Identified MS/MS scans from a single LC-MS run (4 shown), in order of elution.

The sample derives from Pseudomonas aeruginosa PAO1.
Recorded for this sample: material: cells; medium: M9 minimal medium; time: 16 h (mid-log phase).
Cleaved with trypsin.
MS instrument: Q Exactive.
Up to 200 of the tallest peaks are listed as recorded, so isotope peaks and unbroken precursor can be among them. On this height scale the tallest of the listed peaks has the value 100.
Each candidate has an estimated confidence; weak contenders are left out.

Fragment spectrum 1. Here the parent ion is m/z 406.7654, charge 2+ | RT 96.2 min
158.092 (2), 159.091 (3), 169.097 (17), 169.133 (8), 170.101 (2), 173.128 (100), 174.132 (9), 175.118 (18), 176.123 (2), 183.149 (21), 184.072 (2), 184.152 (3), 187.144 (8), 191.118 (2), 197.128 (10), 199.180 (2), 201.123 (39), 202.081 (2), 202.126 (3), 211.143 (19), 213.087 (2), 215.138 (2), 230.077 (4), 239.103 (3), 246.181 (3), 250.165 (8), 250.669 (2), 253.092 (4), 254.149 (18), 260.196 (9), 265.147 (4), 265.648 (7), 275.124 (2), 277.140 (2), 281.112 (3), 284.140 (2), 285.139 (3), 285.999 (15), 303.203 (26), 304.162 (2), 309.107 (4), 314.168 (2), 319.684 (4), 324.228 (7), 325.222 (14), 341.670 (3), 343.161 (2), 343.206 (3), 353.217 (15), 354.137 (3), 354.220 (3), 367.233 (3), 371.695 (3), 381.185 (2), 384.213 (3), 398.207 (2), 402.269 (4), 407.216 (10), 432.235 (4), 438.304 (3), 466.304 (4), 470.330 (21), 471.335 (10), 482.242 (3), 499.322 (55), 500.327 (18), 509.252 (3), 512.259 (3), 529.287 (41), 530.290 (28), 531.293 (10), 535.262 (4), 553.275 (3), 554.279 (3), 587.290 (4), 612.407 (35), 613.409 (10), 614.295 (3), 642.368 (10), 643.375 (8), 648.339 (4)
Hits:
1. SLLPVGVK (99%)
Calculated monoisotopic mass: 811.5167 Da | Mass error: -0.6 ppm | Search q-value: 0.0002 | Stretches of unproven order: S1-L2, V7-K8
Peak labels:
246.181	y2
303.203	y3
402.269	y4
499.322	y5
250.165	y5^2+
612.407	y6
201.123	b2
173.128	a2
169.133	int PV-CO
183.149	int LP-CO
197.128	int PV
211.143	int LP
254.149	int PVG
324.228	int LLP
353.217	int PVGV
367.233	int LPVG
174.132	a2 isotope
184.152	int LP-CO isotope
202.126	b2 isotope
250.669	y5^2+ isotope
354.220	int PVGV isotope
500.327	y5 isotope
613.409	y6 isotope

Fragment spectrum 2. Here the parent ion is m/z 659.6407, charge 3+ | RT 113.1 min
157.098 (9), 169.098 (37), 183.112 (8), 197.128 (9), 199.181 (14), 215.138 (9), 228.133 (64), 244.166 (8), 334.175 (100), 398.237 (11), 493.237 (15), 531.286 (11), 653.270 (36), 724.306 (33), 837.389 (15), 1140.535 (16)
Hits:
1. DKTSVTDYMVIAC[+57.0215]GSSSR (90%)
Calculated monoisotopic mass: 1975.8979 Da | Mass error: +1.2 ppm | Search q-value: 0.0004 | Stretches of unproven order: D1-V5, T6-V10, G14-R18
Peak labels:
493.237	y5
653.270	y6
724.306	y7
837.389	y8
531.286	b5
1140.535	b10

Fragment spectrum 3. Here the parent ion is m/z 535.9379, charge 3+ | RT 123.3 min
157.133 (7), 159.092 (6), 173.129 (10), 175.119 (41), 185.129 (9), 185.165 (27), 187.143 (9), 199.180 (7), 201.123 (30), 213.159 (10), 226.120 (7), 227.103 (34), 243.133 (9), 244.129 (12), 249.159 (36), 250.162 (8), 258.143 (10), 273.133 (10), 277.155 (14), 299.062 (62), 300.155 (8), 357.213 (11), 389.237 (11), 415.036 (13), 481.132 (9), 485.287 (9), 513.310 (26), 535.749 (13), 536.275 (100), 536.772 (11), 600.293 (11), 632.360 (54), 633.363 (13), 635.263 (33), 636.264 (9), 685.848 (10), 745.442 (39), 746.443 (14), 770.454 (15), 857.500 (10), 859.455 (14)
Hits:
1. YLEDNPEIGSVLEK (90%)
Calculated monoisotopic mass: 1604.7934 Da | Mass error: -0.9 ppm | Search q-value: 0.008 | Stretches of unproven order: Y1-L2, E3-N5, P6-E7, G9-V11, L12-K14
Peak labels:
389.237	y3
632.360	y6
745.442	y7
277.155	b2
635.263	b5
258.143	y2-H2O
249.159	a2
244.129	int GSV
300.155	int EIG
357.213	int IGSV
250.162	a2 isotope
633.363	y6 isotope
636.264	b5 isotope
746.443	y7 isotope

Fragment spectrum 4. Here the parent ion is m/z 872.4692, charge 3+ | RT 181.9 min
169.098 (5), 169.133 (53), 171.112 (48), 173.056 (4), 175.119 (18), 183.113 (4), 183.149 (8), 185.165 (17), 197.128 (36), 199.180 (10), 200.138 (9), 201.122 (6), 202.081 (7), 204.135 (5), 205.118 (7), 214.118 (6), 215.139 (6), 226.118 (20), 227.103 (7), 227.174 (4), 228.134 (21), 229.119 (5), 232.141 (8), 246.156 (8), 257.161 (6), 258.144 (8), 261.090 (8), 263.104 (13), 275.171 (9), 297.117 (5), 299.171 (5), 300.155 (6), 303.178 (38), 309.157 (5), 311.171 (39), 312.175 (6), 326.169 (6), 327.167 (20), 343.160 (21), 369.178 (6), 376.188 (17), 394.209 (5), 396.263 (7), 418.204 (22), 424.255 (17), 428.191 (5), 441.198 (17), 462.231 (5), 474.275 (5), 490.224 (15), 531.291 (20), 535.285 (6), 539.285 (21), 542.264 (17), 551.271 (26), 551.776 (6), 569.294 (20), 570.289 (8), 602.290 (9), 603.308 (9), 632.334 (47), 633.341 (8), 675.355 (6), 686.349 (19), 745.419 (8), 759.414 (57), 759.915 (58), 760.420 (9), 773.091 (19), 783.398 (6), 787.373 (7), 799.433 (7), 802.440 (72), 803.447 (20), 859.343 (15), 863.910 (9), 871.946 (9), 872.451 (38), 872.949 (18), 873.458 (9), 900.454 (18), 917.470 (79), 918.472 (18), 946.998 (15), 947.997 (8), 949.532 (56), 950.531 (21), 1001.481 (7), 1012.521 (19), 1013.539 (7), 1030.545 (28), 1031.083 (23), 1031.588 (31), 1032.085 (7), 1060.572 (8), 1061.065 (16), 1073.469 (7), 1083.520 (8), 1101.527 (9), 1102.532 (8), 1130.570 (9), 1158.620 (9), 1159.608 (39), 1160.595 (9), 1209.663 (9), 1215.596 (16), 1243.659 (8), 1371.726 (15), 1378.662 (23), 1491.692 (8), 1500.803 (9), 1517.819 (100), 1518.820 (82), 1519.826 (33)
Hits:
1. GLEPVNIDFIPLDDKPTYSLLQK (90%)
Calculated monoisotopic mass: 2614.3894 Da | Mass error: -1.4 ppm | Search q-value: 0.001 | Stretches of unproven order: G1-L2, P4-V5, N6-I7, D8-I10, P11-K15, P16-L21, Q22-K23
Peak labels:
275.171	y2
949.532	y8
1517.819	y13
759.414	y13^2+
946.998	y16^2+
1060.572	y18^2+
1158.620	y20^2+
171.112	b2
300.155	b3
257.161	y2-H2O
258.144	y2-NH3
1500.803	y13-NH3
759.915	y13^2+ isotope
760.420	y13^2+ 2nd isotope
950.531	y8 isotope
1061.065	y18^2+ isotope
1518.820	y13 isotope
1519.826	y13 2nd isotope